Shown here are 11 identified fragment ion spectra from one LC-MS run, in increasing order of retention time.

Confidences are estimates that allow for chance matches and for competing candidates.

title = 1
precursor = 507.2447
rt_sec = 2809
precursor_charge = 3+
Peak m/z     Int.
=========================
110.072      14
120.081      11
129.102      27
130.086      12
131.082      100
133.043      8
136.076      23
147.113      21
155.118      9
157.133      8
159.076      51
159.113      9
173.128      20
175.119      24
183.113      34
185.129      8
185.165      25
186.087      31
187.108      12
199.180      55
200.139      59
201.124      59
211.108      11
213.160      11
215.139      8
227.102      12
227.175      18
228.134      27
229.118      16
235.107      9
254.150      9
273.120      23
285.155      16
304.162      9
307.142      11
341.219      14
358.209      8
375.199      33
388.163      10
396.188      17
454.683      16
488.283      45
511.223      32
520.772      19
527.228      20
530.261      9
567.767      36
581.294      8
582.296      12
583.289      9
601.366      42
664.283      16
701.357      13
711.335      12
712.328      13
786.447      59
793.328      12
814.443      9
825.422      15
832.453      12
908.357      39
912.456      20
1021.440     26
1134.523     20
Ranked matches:
  SANILIDEHGYC(+57.02)K (confidence 0.99)
Molecular formula: C65H102N18O22S; Bond coverage: 10 of 12; From protein: mitogen-activated protein kinase kinase (GL50803_0022165, A8BZ76); Taxon: Giardia intestinalis
Fragment assignments: 131.08 a2 | 159.08 b2 | 908.36 y7 | 567.77 y9²⁺ | 511.22 y8²⁺ | 129.10 y1-H2O | 1021.44 y8 | 136.08 imm Y | 273.12 b3 | 147.11 y1 | 527.23 y4 | 1134.52 y9 | 664.28 y5 | 454.68 y7²⁺ | 110.07 imm H | 341.22 internal-NIL | 130.09 y1-NH3 | 793.33 y6 | 307.14 y2 | 388.16 y6-H2O²⁺ | 133.04 imm C(cam)
Likely also present: EVGQLLAER (2+), giving 175.12 y1 | 229.12 b2 | 304.16 y2 | 375.20 y3 | 488.28 y4 | 601.37 y5 | 786.45 y7

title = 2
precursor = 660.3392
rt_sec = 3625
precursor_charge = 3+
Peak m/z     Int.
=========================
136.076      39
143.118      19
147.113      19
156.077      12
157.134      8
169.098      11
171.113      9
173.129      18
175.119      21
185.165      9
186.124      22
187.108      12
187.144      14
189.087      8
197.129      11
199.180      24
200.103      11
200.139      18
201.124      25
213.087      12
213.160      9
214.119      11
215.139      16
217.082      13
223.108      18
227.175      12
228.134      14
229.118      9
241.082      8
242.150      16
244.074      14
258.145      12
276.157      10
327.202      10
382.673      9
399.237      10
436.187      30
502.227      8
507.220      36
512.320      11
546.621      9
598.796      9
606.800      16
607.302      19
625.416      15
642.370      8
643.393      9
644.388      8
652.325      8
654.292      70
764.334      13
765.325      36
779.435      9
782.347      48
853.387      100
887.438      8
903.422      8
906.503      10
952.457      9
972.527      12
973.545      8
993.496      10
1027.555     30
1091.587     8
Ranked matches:
  GKNVLLSGSGNVAQFAC(+57.02)EK (confidence 0.99)
Molecular formula: C84H139N25O28S; Bond coverage: 11 of 18
Fragment assignments: 853.39 y7 | 654.29 y5 | 782.35 y6 | 507.22 y4 | 765.33 y6-NH3 | 436.19 y3 | 1027.56 b11 | 201.12 internal-LS | 199.18 internal-LL-CO | 186.12 b2 | 147.11 y1 | 143.12 internal-VA-CO | 173.13 internal-LS-CO | 764.33 y6-H2O | 258.15 y2-H2O | 227.18 internal-LL | 512.32 b5 | 169.10 b2-NH3 | 200.10 internal-AQ | 214.12 internal-NV | 327.20 internal-NVL | 399.24 b4 | 276.16 y2 | 185.17 internal-VL-CO | 171.11 internal-VA | 382.67 y6-H2O²⁺ | 213.16 internal-VL | 952.46 y8

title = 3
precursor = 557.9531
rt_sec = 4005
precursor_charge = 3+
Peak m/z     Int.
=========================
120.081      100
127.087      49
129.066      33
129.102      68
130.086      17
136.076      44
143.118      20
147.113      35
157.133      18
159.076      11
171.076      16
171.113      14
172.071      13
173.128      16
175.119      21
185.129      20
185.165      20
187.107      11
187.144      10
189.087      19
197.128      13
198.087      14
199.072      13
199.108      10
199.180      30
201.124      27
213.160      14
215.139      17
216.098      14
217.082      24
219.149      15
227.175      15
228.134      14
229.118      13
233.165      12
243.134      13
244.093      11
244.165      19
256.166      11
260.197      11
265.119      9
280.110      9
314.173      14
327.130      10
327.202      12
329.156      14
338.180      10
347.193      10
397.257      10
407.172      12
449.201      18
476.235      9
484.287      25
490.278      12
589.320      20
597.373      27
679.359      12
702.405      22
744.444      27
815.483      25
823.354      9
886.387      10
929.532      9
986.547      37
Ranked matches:
  GASEGNGLGNAFLSHIK (confidence 0.99)
Molecular formula: C72H114N22O24; Bond coverage: 11 of 16; From protein: Obg-like ATPase 1 (GL50803_00114246, A8BBM0); Taxon: Giardia intestinalis
Fragment assignments: 120.08 imm F | 129.10 y1-H2O | 986.55 y9 | 147.11 y1 | 129.07 b2 | 597.37 y5 | 744.44 y6 | 815.48 y7 | 484.29 y4 | 130.09 y1-NH3 | 216.10 b3 | 198.09 b3-H2O | 228.13 internal-GLG | 260.20 y2 | 397.26 y3 | 338.18 internal-LSH | 327.13 b4-H2O | 929.53 y8

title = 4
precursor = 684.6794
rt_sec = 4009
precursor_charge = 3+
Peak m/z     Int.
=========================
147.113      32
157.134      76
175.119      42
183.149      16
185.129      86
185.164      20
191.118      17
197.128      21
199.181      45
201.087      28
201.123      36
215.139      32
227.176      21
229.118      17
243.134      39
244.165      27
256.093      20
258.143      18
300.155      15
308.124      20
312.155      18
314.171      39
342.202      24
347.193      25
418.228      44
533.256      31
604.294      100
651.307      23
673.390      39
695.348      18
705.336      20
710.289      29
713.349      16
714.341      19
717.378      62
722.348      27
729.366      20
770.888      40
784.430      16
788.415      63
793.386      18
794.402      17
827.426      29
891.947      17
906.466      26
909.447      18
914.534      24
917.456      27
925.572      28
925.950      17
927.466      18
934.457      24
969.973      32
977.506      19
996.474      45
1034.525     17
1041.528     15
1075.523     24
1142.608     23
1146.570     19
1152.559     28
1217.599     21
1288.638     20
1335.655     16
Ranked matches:
  IAELEAHAAAGTEALADAAEK (confidence 0.99)
Molecular formula: C87H142N24O33; Bond coverage: 17 of 20; From protein: Axoneme-associated protein GASP-180 (GL50803_0013475, A0A644F9I4); Taxon: Giardia intestinalis
Fragment assignments: 604.29 y6 | 185.13 b2 | 157.13 a2 | 788.42 y8 | 717.38 y7 | 418.23 y4 | 314.17 b3 | 243.13 internal-EL | 969.97 y20²⁺ | 147.11 y1 | 215.14 internal-EL-CO | 533.26 y5 | 201.09 internal-AE | 917.46 y9 | 906.47 b9 | 347.19 y3 | 1075.52 y11 | 934.46 y19²⁺ | 1217.60 y13 | 1288.64 y14 | 1146.57 y12 | 977.51 b10 | 258.14 y2-H2O | 1034.53 b11 | 925.95 y19-NH3²⁺ | 1335.66 b14 | 713.35 y15²⁺ | 300.16 internal-LAD

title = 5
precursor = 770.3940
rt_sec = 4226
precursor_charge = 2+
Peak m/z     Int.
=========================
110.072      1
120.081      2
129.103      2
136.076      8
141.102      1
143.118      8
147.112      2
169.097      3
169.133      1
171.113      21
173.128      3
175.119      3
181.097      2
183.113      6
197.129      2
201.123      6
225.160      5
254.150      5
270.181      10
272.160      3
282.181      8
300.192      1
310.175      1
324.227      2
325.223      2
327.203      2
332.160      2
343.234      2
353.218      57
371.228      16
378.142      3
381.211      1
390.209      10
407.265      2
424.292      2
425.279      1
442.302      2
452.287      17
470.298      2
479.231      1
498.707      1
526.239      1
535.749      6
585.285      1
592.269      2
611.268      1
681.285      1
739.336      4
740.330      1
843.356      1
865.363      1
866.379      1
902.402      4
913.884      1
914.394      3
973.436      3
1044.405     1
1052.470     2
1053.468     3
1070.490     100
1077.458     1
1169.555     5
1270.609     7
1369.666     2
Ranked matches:
  AVVTVPAYFSDSQR (confidence 0.99)
Molecular formula: C69H106N18O22; Bond coverage: 10 of 13; From protein: Bip (GL50803_0017121, A0A644F4P9); Taxon: Giardia intestinalis
Fragment assignments: 1070.49 y9 | 353.22 b4-H2O | 171.11 b2 | 452.29 b5-H2O | 371.23 b4 | 270.18 b3 | 390.21 y3 | 282.18 internal-VVT-H2O | 136.08 imm Y | 143.12 a2 | 1270.61 y11 | 535.75 y9²⁺ | 183.11 internal-VT-H2O | 201.12 internal-VT | 1169.56 y10 | 902.40 y7 | 739.34 y6 | 175.12 y1 | 973.44 y8 | 169.10 internal-PA | 1053.47 y9-NH3 | 173.13 internal-VT-CO | 592.27 y5 | 120.08 imm F | 470.30 b5 | 1369.67 y12 | 1052.47 y9-H2O | 197.13 internal-VP | 442.30 a5 | 343.23 a4 | 332.16 internal-PAY | 300.19 internal-VVT | 141.10 internal-PA-CO | 169.13 internal-VP-CO | 585.29 y10²⁺ | 681.29 internal-PAYFSD | 479.23 internal-PAYF

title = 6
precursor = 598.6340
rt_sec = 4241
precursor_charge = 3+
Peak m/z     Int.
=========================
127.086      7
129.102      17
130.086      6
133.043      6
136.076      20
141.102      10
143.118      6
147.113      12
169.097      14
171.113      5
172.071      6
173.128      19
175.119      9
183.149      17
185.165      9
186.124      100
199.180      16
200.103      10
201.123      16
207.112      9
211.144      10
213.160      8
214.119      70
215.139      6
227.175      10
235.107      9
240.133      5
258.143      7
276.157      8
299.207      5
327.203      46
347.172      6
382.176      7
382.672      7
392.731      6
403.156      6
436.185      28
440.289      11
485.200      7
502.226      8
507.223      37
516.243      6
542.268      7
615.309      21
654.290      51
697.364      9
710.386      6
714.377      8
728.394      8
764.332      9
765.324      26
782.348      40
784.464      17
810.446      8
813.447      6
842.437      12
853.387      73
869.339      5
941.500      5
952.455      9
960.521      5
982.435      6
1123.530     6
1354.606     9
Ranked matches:
  NVLLSGSGNVAQFAC(+57.02)EK (confidence 0.99)
Molecular formula: C76H124N22O26S; Bond coverage: 13 of 16
Fragment assignments: 186.12 a2 | 853.39 y7 | 214.12 b2 | 654.29 y5 | 327.20 b3 | 782.35 y6 | 507.22 y4 | 436.19 y3 | 765.32 y6-NH3 | 173.13 internal-LS-CO | 129.10 y1-H2O | 201.12 internal-LS | 199.18 internal-LL-CO | 842.44 b9 | 147.11 y1 | 440.29 b4 | 200.10 internal-AQ | 227.18 internal-LL | 1354.61 y13 | 185.17 internal-VL-CO | 952.46 y8 | 213.16 internal-VL | 276.16 y2 | 728.39 b8 | 382.67 y6-H2O²⁺ | 258.14 y2-H2O | 347.17 internal-AQF | 130.09 y1-NH3 | 133.04 imm C(cam) | 143.12 internal-VA-CO | 710.39 b8-H2O | 172.07 internal-GN | 1123.53 y10 | 299.21 a3 | 941.50 b10 | 171.11 internal-VA
Likely also present: AYFVVPEVDR (2+), giving 175.12 y1 | 235.11 b2 | 382.18 b3 | 615.31 y5 | 714.38 y6 | 813.45 y7 | 960.52 y8

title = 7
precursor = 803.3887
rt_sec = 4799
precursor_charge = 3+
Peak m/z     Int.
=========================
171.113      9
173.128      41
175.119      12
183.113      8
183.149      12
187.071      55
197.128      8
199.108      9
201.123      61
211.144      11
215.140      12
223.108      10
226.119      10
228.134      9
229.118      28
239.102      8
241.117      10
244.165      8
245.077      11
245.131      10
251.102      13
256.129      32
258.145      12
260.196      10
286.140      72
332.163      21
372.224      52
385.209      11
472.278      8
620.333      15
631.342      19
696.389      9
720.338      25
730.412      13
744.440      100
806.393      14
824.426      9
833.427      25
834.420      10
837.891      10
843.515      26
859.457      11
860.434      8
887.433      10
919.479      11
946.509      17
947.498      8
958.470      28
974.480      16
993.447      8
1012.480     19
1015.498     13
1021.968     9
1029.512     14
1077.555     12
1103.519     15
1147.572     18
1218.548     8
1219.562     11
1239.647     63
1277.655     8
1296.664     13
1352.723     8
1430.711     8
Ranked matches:
  DAVVSYVDEDDDEIVPFKPGAK (confidence 0.90)
Molecular formula: C107H162N24O39; Bond coverage: 9 of 21; From protein: Signal peptide peptidase (GL50803_008429, A8B652); Taxon: Giardia intestinalis
Fragment assignments: 744.44 y7 | 286.14 b3 | 201.12 y2-NH3 | 187.07 b2 | 372.22 y4 | 843.52 y8 | 1012.48 y18²⁺ | 258.15 a3 | 385.21 b4 | 837.89 y15²⁺ | 887.43 y16²⁺ | 226.12 internal-PGA | 1430.71 y13

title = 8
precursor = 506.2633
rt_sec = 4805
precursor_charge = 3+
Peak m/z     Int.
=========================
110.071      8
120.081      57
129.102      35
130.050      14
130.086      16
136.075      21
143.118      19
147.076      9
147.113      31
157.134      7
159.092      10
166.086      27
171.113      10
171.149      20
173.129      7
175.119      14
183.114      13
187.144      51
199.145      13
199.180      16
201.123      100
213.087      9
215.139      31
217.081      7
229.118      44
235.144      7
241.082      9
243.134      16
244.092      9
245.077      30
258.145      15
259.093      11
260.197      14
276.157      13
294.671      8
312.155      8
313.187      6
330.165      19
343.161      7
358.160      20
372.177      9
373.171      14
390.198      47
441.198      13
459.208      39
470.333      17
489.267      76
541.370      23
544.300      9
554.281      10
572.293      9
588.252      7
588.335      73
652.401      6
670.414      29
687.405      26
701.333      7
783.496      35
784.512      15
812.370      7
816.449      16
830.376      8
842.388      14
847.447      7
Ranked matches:
  TLDEIEEVVVNEK (confidence 0.99)
Molecular formula: C65H109N15O26; Bond coverage: 11 of 12; From protein: Hexose transporter (GL50803_0011540, A8B299); Taxon: Giardia intestinalis
Fragment assignments: 201.12 internal-LD-CO | 489.27 y4 | 588.34 y5 | 187.14 a2 | 390.20 y3 | 229.12 internal-LD | 459.21 b4 | 129.10 y1-H2O | 147.11 y1 | 215.14 b2 | 245.08 internal-DE | 687.41 y6 | 358.16 internal-LDE | 171.15 internal-VV-CO | 330.17 b3 | 130.09 y1-NH3 | 243.13 internal-EI | 816.45 y7 | 258.15 y2-H2O | 373.17 y3-NH3 | 199.15 internal-VV | 276.16 y2 | 441.20 b4-H2O | 259.09 internal-EE | 554.28 b5-H2O | 572.29 b5 | 241.08 internal-EE-H2O | 244.09 internal-NE | 372.18 internal-EIE | 544.30 a5 | 312.16 b3-H2O | 830.38 b7 | 294.67 y5²⁺ | 701.33 b6 | 812.37 b7-H2O | 343.16 internal-VNE | 217.08 internal-DE-CO | 313.19 internal-VVN

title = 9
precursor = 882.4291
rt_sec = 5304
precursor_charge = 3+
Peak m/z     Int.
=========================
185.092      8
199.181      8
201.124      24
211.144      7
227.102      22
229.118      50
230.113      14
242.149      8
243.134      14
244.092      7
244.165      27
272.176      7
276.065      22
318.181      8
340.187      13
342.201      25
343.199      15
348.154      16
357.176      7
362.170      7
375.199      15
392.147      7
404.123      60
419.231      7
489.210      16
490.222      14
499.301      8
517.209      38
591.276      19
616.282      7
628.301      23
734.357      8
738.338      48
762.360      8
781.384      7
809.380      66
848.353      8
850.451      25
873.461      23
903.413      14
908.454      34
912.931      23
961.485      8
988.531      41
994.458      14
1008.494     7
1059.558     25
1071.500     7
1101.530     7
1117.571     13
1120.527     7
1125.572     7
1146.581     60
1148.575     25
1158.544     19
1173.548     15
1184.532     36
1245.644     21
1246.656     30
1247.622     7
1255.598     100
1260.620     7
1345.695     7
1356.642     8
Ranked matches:
  VEIIANEQGAYTTPSYVAFTDAER (confidence 0.99)
Molecular formula: C117H177N29O41; Bond coverage: 12 of 23; From protein: Cytosolic heat shock protein 70 (GL50803_0088765, A8BCR6); Taxon: Giardia intestinalis
Fragment assignments: 1255.60 y11 | 809.38 y7 | 229.12 b2 | 738.34 y6 | 908.45 y8 | 342.20 b3 | 201.12 a2 | 628.30 y11²⁺ | 591.28 y5 | 1158.54 y10 | 348.15 internal-PSY | 375.20 y3 | 994.46 y18-H2O²⁺ | 490.22 y4 | 1356.64 y12 | 318.18 internal-VAF | 419.23 internal-VAFT | 1008.49 b10-NH3 | 1071.50 y9

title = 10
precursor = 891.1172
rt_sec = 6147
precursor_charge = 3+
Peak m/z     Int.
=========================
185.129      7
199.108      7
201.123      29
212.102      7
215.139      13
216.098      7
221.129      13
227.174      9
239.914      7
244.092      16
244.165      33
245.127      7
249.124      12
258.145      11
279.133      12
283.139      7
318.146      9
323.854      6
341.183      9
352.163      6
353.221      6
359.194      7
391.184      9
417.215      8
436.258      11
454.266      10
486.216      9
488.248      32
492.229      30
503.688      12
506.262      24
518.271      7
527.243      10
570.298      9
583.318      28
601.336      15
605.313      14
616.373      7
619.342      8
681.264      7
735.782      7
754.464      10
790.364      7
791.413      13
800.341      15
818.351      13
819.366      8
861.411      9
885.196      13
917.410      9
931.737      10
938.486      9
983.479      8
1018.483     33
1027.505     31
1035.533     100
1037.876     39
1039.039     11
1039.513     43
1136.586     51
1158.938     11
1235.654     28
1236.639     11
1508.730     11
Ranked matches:
  TFSVAIPTTSGTGSEVTPFSVITDEK (confidence 0.90)
Molecular formula: C118H187N27O43; Bond coverage: 12 of 25; From protein: Aldehyde-alcohol dehydrogenase (GL50803_0093358, A8B3J7); Taxon: Giardia intestinalis
Fragment assignments: 1035.53 y9 | 1136.59 y10 | 1018.48 y20-NH3²⁺ | 488.25 b5-H2O | 492.23 y4 | 201.12 internal-VT | 1235.65 y11 | 506.26 b5 | 601.34 b6-H2O | 605.31 y5 | 221.13 a2 | 215.14 internal-IT | 791.41 y7 | 249.12 b2 | 258.15 y2-H2O | 1508.73 y14 | 318.15 b3-H2O | 938.49 y8 | 391.18 y3 | 417.22 b4-H2O | 619.34 b6 | 245.13 internal-PF | 185.13 internal-AI | 199.11 internal-PT | 518.27 y9²⁺ | 216.10 internal-GTG

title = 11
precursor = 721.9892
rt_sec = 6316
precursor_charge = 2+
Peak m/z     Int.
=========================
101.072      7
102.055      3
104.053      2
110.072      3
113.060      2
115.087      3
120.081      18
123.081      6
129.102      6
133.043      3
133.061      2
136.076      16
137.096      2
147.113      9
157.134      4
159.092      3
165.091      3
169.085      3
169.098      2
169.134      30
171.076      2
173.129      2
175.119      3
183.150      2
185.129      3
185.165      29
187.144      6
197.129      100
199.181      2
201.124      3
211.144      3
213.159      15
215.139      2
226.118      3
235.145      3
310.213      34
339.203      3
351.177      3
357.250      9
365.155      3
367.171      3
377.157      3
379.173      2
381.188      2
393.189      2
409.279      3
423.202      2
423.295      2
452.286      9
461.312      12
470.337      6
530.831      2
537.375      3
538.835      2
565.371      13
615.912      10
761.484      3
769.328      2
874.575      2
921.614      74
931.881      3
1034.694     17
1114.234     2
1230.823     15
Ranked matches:
  IVPVIPQLILPIK (confidence 0.99)
Molecular formula: C72H127N15O15; Bond coverage: 7 of 12; From protein: Parkin-co-regulated protein (GL50803_007875, E2RU49); Taxon: Giardia intestinalis
Fragment assignments: 197.13 internal-VP | 921.61 y8 | 310.21 b3 | 169.13 internal-VP-CO | 185.17 a2 | 1034.69 y9 | 1230.82 y11 | 213.16 b2 | 565.37 internal-PQLIL | 461.31 y8²⁺ | 615.91 y11²⁺ | 452.29 internal-IPQL | 147.11 y1 | 357.25 y3 | 101.07 imm Q | 470.34 y4 | 129.10 y1-H2O | 226.12 internal-PQ | 339.20 internal-IPQ | 211.14 internal-IP | 409.28 b4 | 183.15 internal-IP-CO

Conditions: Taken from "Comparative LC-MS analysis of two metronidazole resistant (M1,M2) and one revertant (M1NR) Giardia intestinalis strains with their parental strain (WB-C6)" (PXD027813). Sample organism: Giardia lamblia ATCC 50803. Proteomic comparison of two UV-mutagenesis-derived, in vitro selected metronidazole-resistant Giardia intestinalis lines (M1, M2) and a spontaneous sensitive revertant (M1NR) with their parental line WB-C6, to find changes underlying metronidazole resistance. Four replicates per line were grown without metronidazole; M1 was also grown with 20 µM metronidazole. The sample: material: trophozoite cells; medium: TYI-S-33; strain: WB-C6; genotype: parental, metronidazole sensitive. enzyme=trypsin. The measurements used Q Exactive Plus as the mass spectrometer and HCD for fragmentation.